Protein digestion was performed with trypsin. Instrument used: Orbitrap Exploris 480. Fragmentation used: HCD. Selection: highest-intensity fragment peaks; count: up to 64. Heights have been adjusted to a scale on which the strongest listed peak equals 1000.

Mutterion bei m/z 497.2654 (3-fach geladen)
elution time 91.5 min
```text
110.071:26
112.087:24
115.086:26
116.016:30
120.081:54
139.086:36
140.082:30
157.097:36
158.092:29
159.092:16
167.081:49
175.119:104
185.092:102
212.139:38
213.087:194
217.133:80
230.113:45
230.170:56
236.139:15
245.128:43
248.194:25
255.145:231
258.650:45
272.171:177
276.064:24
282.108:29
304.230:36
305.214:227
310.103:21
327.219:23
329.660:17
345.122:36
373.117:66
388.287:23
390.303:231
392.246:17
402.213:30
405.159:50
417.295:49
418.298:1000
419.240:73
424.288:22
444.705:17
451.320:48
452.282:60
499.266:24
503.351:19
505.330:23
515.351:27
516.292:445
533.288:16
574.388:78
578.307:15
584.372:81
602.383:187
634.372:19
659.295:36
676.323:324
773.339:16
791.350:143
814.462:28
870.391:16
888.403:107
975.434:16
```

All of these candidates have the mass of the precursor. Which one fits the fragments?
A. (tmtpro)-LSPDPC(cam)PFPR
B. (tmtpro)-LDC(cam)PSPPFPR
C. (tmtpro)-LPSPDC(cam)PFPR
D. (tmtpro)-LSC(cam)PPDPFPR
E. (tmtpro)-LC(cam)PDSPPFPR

Choice C, (tmtpro)-LPSPDC(cam)PFPR.

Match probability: 0.99
Annotated peaks: y1 +R (175.119); y2 +P (272.171); y3 +F (419.240); y4 +P (516.292); y4 2+ (258.650); y5 +C(cam) (676.323); y6 +D (791.350); y7 +P (888.403); y7 2+ (444.705); y8 +S (975.434); b1 +(tmtpro)-L (418.298); b2 +P (515.351); b3 +S (602.383); b5 +PD (814.462); y1-NH3 (158.092); y2-NH3 (255.145); y3-NH3 (402.213); y4-NH3 (499.266); y5-NH3 (659.295); y6-H2O (773.339); y7-H2O (870.391); b3-H2O (584.372); a1 (390.303); a3 (574.388); internal-PS-CO (157.097); internal-PS-H2O (167.081); internal-PS (185.092); internal-PD (213.087); internal-PF-CO (217.133); internal-PF (245.128); internal-DC(cam) (276.064); internal-PDC(cam) (373.117); internal-C(cam)PF (405.159); immonium R-NH3 (112.087); immonium F (120.081); cleaved tag (305.214)